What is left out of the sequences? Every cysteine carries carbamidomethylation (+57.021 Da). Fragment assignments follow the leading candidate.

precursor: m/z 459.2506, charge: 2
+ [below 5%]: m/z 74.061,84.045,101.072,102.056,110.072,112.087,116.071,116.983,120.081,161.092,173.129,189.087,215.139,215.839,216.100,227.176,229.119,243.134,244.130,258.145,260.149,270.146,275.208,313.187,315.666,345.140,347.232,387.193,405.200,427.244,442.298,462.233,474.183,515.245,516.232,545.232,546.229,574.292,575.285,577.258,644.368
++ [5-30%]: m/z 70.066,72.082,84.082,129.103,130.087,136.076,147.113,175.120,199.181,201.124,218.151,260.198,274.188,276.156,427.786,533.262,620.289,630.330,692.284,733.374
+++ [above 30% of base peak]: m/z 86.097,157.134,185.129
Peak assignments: 84.045 -> Imm-E-H2O, 84.082 -> Imm-K-NH3, 86.097 -> Imm-L/I, 101.072 -> Imm-Q, 102.056 -> Imm-E, 129.103 -> y1-H2O, 130.087 -> y1-NH3, 147.113 -> y1, 157.134 -> a2, 173.129 -> internal LS-CO, 185.129 -> b2, 199.181 -> internal LL-CO, 201.124 -> internal LS, 216.100 -> internal SQ, 227.176 -> internal LL, 258.145 -> y2-H2O, 276.156 -> y2, 345.140 -> internal SQE, 387.193 -> y3-H2O, 405.200 -> y3, 474.183 -> internal SQEE, 515.245 -> y4-H2O, 516.232 -> y4-NH3, 533.262 -> y4, 620.289 -> y5, 733.374 -> y6
Call: ALLSQEEK (high, 99%)
Molecular formula: C39H68N10O15 | Calculated monoisotopic mass: 916.4866 Da | Mass error: +0.1 ppm | Share of listed intensity explained: 71% | Cleavages seen: 6 of 7 | Observed mass: 916.487 Da

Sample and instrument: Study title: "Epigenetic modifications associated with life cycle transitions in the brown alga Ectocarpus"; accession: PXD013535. Species sampled: Ectocarpus siliculosus. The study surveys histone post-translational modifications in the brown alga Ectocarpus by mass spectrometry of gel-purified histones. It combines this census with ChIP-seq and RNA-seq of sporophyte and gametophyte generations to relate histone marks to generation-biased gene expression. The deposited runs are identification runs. Conditions of this sample: strain: Ec32; material: histones from isolated nuclei; extract: acid-extracted histones, SDS-PAGE gel band, protease digest. The enzyme used for digestion was trypsin. Mass spectrometer Q Exactive HF-X, fragmentation HCD.